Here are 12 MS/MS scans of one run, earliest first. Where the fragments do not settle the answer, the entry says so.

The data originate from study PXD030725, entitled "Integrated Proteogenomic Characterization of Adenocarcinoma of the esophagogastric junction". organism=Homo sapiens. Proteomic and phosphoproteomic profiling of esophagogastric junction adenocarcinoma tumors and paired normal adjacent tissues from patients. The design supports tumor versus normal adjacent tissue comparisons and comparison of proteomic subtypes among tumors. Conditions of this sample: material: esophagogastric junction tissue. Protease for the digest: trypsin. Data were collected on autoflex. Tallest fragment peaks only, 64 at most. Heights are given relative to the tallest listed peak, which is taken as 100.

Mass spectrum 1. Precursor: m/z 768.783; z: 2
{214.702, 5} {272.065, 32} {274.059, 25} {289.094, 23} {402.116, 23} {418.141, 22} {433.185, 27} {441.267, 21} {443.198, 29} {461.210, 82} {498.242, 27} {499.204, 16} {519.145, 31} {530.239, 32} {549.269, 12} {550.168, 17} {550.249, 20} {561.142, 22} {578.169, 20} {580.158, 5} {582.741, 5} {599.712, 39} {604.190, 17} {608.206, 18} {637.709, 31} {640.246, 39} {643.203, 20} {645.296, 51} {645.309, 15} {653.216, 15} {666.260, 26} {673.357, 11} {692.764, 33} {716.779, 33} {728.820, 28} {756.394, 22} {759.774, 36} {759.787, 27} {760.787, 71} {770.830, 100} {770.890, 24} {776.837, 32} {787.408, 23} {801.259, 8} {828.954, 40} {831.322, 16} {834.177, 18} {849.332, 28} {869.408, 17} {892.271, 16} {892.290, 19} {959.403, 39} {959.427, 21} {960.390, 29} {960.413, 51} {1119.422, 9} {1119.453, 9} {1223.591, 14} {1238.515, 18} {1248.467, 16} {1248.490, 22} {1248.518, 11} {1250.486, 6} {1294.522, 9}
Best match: C(+57.02)QEC(+57.02)PGC(+57.02)PSPC(+57.02)GK
Conf.: 80%
Neutral mass: 1535.551 Da
Peak labels:
b2-NH3+	272.065
b2+	289.094
b3+	418.141
y4+	461.210
y5-H2O+	530.239
b4-NH3+	561.142
b4+	578.169
y6+	645.296
prec-H2O++	759.787
b7+	892.271
y9+	959.403
y10+	1119.453
y11+	1248.490

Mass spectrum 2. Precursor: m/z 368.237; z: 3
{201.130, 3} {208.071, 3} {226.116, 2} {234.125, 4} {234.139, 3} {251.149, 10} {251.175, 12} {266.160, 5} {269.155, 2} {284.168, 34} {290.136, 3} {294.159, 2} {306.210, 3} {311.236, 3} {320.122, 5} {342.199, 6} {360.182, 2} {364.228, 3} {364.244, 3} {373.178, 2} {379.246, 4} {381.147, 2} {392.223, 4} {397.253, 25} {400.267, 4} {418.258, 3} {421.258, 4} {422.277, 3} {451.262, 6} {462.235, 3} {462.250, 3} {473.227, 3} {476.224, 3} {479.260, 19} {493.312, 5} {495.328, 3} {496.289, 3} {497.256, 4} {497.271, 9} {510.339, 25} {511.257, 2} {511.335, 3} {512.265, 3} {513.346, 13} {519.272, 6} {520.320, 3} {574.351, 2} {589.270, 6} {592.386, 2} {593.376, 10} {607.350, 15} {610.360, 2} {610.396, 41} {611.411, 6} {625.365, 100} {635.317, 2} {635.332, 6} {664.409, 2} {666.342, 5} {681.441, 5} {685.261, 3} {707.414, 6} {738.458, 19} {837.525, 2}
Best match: (+26.02)-LKPGAPLRPK
Conf.: 85%
Calculated mass: 1101.7022 Da | Intensity explained: 23% | Backbone bonds with an ion: 6 of 9 | Source protein: Filamin-A (FLNA, P21333) | Protein positions: 269-278 | Neutral mass: 1101.689 Da
Peak labels:
int PGA	226.116
b2-NH3+	251.175
y3+	400.267
y8++	418.258
b4+	422.277
b5+	493.312
y4+	513.346
y5-NH3+	593.376
y5+	610.396
y6-NH3+	664.409
y6+	681.441
y7+	738.458

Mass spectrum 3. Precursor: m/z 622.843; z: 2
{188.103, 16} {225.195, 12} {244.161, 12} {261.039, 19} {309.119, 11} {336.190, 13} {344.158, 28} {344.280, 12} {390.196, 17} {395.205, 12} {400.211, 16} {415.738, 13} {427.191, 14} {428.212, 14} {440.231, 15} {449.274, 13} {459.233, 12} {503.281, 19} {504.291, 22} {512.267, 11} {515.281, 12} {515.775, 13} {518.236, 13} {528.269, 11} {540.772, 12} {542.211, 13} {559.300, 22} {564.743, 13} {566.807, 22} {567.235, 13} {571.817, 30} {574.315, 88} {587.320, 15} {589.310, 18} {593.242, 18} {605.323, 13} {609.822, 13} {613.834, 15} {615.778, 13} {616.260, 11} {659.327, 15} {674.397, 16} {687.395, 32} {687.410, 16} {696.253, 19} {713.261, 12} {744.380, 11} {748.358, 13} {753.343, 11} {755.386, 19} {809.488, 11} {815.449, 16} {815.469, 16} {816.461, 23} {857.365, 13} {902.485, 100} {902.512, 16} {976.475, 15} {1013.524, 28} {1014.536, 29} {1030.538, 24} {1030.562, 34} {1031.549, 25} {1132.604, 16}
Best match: LTQSQIALNEK
Conf.: 99%
Elemental formula: C53H93N15O19 | Calculated mass: 1243.6772 Da | Intensity explained: 34% | Backbone bonds with an ion: 7 of 10 | Source protein: Eukaryotic translation initiation factor 3 subunit F (EIF3F, O00303) | Protein positions: 343-353 | Neutral mass: 1243.671 Da | Peptide ends: one end was not made by the enzyme
Peak labels:
int QSQ	344.158
y3+	390.196
int ALNE	428.212
y4+	503.281
y9++	515.775
y5+	574.315
prec-H2O++	613.834
y6+	687.410
y7+	815.469
y8+	902.485
y9-NH3+	1013.524
y9-NH3+ 13C	1014.536
y9+	1030.562

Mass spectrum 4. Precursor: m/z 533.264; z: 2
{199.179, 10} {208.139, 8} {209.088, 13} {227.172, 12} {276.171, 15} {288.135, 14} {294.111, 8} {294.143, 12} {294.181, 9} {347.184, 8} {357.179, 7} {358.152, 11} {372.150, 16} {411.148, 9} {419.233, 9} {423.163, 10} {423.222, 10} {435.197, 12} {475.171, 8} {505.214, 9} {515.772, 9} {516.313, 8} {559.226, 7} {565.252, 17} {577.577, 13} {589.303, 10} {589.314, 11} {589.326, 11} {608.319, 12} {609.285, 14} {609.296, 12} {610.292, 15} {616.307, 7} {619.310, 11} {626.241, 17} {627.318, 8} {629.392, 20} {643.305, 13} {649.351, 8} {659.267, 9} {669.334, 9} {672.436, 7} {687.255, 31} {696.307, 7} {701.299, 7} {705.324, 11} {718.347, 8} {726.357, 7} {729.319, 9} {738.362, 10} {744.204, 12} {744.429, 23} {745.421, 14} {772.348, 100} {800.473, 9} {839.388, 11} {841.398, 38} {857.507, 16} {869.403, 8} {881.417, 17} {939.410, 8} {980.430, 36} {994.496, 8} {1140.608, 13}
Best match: LT(-18.01)PYADEFK
Conf.: 90%
Elemental formula: C51H72N10O15 | Calculated mass: 1064.5179 Da | Intensity explained: 20% | Backbone bonds with an ion: 5 of 8 | Source protein: Apolipoprotein A-IV (APOA4, P06727) | Protein positions: 201-209 | Neutral mass: 1064.513 Da
Peak labels:
b3-H2O+	276.171
b3+	294.181
y3+	423.222
y5+	609.285
b6+	643.305
b7+	772.348
y7+	869.403

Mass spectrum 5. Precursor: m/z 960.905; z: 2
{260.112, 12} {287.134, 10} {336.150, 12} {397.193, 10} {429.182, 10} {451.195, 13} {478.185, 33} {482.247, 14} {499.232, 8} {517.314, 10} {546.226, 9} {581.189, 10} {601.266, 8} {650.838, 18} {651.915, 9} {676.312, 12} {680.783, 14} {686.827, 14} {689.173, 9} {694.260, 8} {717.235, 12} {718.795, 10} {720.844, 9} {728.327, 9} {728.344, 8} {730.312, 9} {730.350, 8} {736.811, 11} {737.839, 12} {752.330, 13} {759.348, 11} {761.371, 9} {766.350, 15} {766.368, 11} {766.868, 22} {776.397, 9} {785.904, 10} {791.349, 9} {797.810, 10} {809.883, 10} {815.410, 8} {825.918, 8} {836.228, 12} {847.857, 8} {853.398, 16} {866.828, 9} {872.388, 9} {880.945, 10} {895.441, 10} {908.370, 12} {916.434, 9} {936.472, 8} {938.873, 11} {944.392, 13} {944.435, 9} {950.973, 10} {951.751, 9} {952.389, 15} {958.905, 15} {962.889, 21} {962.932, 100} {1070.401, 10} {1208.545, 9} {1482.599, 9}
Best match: no reliable match
Neutral mass: 1919.795 Da

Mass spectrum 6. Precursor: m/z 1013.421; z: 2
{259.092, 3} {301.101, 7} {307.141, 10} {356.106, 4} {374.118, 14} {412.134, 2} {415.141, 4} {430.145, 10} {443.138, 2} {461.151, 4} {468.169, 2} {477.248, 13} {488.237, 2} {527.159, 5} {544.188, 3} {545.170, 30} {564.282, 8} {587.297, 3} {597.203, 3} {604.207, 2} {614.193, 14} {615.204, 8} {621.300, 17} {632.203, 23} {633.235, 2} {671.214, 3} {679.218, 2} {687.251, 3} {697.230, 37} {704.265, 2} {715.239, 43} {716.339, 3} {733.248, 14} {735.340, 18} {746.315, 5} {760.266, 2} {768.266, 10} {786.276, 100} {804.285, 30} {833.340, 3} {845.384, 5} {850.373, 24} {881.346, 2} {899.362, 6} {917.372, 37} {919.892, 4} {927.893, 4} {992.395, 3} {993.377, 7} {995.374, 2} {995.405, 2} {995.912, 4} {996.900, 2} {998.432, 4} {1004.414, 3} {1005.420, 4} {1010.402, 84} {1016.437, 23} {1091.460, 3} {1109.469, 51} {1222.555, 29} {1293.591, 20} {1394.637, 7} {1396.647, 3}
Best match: C(+39.99)EEETTALVC(+57.02)DNGSGLC(+57.02)K
Conf.: 70%
Neutral mass: 2024.827 Da
Peak labels:
int EE	259.092
y2+	307.141
y4+	477.248
y5+	564.282
y6+	621.300
b6+	733.248
y7+	735.340
b7+	804.285
y8-NH3+	833.340
y8+	850.373
b8+	917.372
y9-H2O+	992.395
y9-NH3+	993.377
prec-H2O++	1004.414
y9+	1010.402
b9+	1016.437
y10-H2O+	1091.460
y10+	1109.469
y11+	1222.555
y12+	1293.591
y13+	1394.637

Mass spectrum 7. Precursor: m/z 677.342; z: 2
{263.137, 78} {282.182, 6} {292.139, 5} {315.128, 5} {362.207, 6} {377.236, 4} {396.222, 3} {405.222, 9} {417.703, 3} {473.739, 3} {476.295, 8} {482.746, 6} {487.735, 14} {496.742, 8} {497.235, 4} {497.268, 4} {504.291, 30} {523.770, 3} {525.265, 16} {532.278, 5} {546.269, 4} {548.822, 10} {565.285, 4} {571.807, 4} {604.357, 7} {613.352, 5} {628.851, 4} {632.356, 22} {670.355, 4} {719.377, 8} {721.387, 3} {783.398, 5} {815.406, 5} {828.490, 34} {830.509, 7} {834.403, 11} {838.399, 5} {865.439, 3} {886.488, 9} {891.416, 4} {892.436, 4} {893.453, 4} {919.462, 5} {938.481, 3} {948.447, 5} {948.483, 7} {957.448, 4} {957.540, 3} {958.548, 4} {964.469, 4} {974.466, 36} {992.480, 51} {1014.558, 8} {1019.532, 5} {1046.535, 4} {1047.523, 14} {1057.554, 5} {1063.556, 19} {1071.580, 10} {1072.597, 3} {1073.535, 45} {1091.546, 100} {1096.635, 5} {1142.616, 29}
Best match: GPHLVQSDGTVPF
Conf.: 99%
Elemental formula: C61H92N16O19 | Calculated mass: 1352.6725 Da | Intensity explained: 60% | Backbone bonds with an ion: 9 of 12 | Source protein: Protein ERGIC-53 (LMAN1, P49257) | Protein positions: 54-66 | Neutral mass: 1352.669 Da | Peptide ends: one end was not made by the enzyme
Peak labels:
y2+	263.137
b3+	292.139
y3+	362.207
b4+	405.222
b8++	417.703
a5+	476.295
b10-H2O++	487.735
b10++	496.742
b5+	504.291
b11++	546.269
a6+	604.357
b6+	632.356
b7+	719.377
b8+	834.403
b9+	891.416
b10-H2O+	974.466
b10+	992.480
b11-H2O+	1073.535
b11+	1091.546

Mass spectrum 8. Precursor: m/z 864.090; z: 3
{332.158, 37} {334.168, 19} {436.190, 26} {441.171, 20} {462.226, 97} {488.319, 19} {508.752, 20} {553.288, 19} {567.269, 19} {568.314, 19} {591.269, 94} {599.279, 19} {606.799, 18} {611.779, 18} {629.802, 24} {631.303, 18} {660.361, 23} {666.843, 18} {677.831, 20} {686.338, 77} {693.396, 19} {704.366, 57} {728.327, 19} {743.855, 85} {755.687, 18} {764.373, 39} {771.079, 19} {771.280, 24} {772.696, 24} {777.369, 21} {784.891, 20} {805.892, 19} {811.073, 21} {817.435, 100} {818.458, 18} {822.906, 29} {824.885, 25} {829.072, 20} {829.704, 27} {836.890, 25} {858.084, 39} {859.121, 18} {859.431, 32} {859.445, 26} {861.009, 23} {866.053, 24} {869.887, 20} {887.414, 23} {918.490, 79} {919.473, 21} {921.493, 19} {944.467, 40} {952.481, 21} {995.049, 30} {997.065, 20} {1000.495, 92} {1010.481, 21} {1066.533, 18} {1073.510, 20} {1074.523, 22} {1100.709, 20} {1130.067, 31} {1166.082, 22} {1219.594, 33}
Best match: YPALTKPEN(+0.98)QDIDWTLLEGETR
Conf.: 65%
Other candidates: YPALTKPENQ(+0.98)DIDWTLLEGETR - 20%
Source protein: Plastin-3 (PLS3, P13797) | Protein positions: 377-398 | Neutral mass: 2589.248 Da
Peak labels for the first candidate:
b3+	332.158
y4+	462.226
y5+	591.269
b11++	629.802
y11++	666.843
b12-NH3++	677.831
b12++	686.338
b13++	743.855
y7+	817.435
b14++	836.890
prec-H2O+++	858.084
b15++	887.414
y8+	918.490
b17++	1000.495
y18++	1073.510
y19++	1130.067
y10+	1219.594

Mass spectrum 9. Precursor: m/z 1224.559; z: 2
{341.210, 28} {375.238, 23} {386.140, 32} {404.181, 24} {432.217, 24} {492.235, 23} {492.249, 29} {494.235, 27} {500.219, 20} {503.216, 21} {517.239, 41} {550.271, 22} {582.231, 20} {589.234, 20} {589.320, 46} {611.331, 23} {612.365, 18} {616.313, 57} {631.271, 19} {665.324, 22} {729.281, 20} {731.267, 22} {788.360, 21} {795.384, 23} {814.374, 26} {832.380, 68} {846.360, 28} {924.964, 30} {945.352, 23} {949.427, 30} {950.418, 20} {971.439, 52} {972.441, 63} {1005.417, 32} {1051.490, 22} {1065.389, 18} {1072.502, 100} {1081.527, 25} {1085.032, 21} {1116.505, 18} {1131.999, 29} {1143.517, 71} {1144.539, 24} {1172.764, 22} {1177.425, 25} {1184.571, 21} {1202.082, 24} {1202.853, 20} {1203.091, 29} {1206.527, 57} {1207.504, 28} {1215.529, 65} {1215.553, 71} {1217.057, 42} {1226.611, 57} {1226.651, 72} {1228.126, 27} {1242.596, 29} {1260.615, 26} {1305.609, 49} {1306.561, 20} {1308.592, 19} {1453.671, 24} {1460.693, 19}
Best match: no reliable match
Neutral mass: 2447.103 Da

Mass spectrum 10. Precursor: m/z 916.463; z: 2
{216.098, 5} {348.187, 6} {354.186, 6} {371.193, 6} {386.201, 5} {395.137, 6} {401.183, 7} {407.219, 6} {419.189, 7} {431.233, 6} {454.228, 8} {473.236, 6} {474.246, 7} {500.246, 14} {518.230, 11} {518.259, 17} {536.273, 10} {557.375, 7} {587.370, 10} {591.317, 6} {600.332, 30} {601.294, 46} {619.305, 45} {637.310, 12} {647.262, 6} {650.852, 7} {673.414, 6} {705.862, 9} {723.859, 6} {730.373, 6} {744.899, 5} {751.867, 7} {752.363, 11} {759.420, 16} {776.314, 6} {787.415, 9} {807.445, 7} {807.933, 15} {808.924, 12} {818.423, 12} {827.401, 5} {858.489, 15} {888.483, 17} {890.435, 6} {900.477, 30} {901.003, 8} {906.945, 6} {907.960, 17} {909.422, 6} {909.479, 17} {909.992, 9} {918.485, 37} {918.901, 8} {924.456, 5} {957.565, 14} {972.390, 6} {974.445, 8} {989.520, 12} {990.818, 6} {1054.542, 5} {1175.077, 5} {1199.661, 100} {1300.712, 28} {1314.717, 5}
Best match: MSIN(+0.98)AEEVVVGDLVEVK
Conf.: 80%
Neutral mass: 1830.911 Da
Peak labels:
b5+	518.230
y5+	587.370
b6+	647.262
y7+	759.420
b7+	776.314
y15++	807.445
y8+	858.489
prec-NH3++	907.960
y9+	957.565
b9+	974.445
y12+	1314.717

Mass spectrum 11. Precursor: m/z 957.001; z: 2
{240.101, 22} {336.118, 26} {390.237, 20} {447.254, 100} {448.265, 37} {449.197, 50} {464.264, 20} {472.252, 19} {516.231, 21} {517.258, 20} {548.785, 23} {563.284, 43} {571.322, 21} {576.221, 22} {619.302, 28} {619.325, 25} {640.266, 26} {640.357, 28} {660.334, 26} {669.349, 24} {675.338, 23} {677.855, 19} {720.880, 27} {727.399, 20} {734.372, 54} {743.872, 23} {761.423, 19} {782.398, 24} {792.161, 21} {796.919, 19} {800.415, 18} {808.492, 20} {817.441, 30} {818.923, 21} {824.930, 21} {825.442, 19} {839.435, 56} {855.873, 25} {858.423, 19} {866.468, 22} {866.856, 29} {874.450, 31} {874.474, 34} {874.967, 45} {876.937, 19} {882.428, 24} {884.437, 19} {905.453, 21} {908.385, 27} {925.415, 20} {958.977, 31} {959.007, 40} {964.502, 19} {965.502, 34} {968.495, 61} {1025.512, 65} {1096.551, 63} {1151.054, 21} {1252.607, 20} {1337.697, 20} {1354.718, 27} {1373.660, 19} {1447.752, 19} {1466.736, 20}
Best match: YGNLGHVNIGAIQEPLAF
Conf.: 60%
Neutral mass: 1911.987 Da
Peak labels:
y4+	447.254
int HVNI	464.264
b11++	548.785
b13-H2O++	660.334
b13++	669.349
b15++	782.398
y7-NH3+	800.415
y7+	817.441
y17-H2O++	866.468
b17++	874.450
b9+	968.495
b10+	1025.512
b11+	1096.551
b13+	1337.697
y14-H2O+	1447.752
b14+	1466.736

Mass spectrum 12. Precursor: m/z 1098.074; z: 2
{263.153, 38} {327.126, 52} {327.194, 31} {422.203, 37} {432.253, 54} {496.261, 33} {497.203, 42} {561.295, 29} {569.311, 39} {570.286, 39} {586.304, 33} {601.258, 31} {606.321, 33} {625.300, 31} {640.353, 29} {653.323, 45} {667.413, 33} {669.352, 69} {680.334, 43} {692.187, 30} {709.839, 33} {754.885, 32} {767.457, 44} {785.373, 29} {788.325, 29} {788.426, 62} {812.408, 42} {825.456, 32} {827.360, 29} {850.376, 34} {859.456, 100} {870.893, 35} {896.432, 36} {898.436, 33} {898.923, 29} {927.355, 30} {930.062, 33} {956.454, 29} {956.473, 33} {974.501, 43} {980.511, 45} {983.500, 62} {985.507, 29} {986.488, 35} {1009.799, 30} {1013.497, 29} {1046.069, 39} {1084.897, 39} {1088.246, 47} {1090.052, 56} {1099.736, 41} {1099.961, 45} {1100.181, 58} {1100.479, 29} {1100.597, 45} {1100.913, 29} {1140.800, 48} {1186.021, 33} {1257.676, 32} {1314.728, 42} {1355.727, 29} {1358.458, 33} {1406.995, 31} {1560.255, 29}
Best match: LGIVGDNPDDLLNALNEGISR
Conf.: 70%
Neutral mass: 2194.133 Da
Peak labels:
y4+	432.253
y5+	561.295
b7+	669.352
y14-H2O++	754.885
y7+	788.426
y8+	859.456
y18++	956.473